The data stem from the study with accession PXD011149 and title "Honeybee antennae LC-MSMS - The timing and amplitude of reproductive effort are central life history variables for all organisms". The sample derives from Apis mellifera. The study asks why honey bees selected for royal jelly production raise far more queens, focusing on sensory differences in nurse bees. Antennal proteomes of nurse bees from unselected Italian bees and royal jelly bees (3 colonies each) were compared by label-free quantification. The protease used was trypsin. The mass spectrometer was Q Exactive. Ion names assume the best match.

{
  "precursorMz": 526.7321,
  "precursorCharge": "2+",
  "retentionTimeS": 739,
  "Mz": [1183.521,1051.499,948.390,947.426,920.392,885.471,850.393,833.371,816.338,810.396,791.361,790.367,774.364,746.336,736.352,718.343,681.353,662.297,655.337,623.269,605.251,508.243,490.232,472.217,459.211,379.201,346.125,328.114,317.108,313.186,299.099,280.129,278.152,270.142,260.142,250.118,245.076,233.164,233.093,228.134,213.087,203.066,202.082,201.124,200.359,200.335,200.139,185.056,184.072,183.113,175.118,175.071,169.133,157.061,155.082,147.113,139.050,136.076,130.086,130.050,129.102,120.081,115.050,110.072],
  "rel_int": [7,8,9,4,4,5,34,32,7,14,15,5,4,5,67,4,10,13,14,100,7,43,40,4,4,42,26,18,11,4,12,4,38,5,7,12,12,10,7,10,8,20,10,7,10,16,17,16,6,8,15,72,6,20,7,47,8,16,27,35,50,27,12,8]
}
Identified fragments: 147.113 = y1 +K, 278.152 = y2 +M, 379.201 = y3 +T, 508.243 = y4 +E, 623.269 = y5 +D, 736.352 = y6 +L, 850.393 = y7 +N, 203.066 = b2 +DS, 317.108 = b3 +N, 129.102 = y1-H2O, 130.086 = y1-NH3, 260.142 = y2-H2O, 490.232 = y4-H2O, 718.343 = y6-H2O, 833.371 = y7-NH3, 920.392 = y8-NH3, 185.056 = b2-H2O, 299.099 = b3-H2O, 175.071 = a2, 184.072 = internal SN-H2O, 200.139 = internal NL-CO, 202.082 = internal SN, 228.134 = internal NL, 233.093 = internal TM, 245.076 = internal DE, 328.114 = internal DET-H2O, 346.125 = internal DET
Proposed sequence: DSNLDETMK, 99%
Theoretical neutral mass: 1051.4492 Da; Explained intensity: 67%; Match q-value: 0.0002; Species: Apis mellifera; Measured neutral mass: 1051.450 Da; Residues the ladder does not order: D1-S2